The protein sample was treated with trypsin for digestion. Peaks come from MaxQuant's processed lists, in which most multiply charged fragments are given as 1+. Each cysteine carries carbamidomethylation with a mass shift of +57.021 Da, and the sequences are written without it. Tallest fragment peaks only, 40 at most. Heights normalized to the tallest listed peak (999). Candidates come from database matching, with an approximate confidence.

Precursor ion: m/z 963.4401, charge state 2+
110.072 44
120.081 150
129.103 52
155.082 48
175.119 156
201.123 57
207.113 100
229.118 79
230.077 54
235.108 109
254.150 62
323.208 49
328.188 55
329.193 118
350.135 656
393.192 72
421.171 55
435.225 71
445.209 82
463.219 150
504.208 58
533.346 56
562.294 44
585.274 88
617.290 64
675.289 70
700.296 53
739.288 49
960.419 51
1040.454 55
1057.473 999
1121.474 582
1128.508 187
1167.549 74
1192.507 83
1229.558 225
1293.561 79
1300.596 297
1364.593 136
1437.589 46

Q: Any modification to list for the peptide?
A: Yes, oxidation on M16.

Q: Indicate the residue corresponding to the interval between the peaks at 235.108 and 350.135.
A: Subtraction gives 115.027, which matches the residue mass of aspartate (D) (115.027).

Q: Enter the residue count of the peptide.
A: Residue count: 18.

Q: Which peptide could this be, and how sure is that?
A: SFDLVATAPGVEACDM(ox)AR - 99%

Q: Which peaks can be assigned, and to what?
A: y10-CH4SO+ at 1057.47 | b3+ at 350.14 | y10+ at 1121.47 | y13-CH4SO+ at 1300.60 | y12-CH4SO+ at 1229.56 | y11-CH4SO+ at 1128.51 | y1+ at 175.12 | immonium F at 120.08 | b4+ at 463.22 | y13+ at 1364.59 | y3-CH4SO+ at 329.19 | b2+ at 235.11 | a2+ at 207.11 | y11+ at 1192.51 | b4-H2O+ at 445.21 | y12+ at 1293.56 | internal-DL at 229.12 | y3+ at 393.19 | a4+ at 435.23 | y6-CH4SO+ at 675.29 | internal-PGV at 254.15 | internal-DL-CO at 201.12 | internal-DLV at 328.19 | y9-CH4SO+ at 960.42 | y6+ at 739.29 | internal-PG at 155.08 | b5+ at 562.29

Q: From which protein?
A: Ribosomal RNA-processing protein 8 (LOC118263454, A0A9R0EG66, Spodoptera frugiperda), residues 297 to 314 (shared; other genes: 1).